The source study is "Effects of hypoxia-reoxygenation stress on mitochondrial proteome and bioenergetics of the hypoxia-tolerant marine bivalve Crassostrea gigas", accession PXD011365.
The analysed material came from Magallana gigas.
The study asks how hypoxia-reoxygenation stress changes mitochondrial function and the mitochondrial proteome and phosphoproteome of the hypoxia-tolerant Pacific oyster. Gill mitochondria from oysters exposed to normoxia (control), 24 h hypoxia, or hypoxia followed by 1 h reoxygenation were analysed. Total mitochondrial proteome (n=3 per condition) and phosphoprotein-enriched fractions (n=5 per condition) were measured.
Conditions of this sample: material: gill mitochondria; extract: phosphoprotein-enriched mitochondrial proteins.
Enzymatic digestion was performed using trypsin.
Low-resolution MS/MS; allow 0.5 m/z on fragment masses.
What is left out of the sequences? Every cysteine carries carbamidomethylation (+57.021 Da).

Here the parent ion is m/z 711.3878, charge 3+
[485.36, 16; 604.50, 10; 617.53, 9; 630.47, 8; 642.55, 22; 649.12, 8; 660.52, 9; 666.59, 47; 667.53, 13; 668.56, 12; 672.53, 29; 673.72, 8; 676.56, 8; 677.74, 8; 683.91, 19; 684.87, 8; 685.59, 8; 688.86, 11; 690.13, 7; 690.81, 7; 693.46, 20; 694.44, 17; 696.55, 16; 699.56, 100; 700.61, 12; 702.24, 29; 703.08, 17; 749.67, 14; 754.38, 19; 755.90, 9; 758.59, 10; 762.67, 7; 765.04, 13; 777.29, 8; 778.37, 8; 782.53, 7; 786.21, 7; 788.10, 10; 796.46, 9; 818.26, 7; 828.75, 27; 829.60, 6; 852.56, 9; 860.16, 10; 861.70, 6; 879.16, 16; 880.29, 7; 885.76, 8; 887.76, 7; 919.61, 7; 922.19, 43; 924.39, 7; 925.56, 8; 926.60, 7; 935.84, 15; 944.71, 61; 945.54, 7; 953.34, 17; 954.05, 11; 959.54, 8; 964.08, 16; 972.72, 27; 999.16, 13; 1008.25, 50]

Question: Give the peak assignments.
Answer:
y6	604.50
y9	919.61
y15++	758.59
b6	617.53
b15++	765.04
b18++	922.19
b19++	972.72
b20++	1008.25
y19-H2O++	944.71
b14-H2O++	699.56

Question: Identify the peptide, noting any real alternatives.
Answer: IIMTSAPDTGLLTTIKGETAV
Conf.: near certain, 99%

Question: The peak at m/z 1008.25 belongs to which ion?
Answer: The ion b20++ gives the peak at m/z 1008.25; it corresponds to the first 20 residues (IIMTSAPDTGLLTTIKGETA), charge 2+.

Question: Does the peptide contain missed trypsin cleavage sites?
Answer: Total missed: 1 (after K16).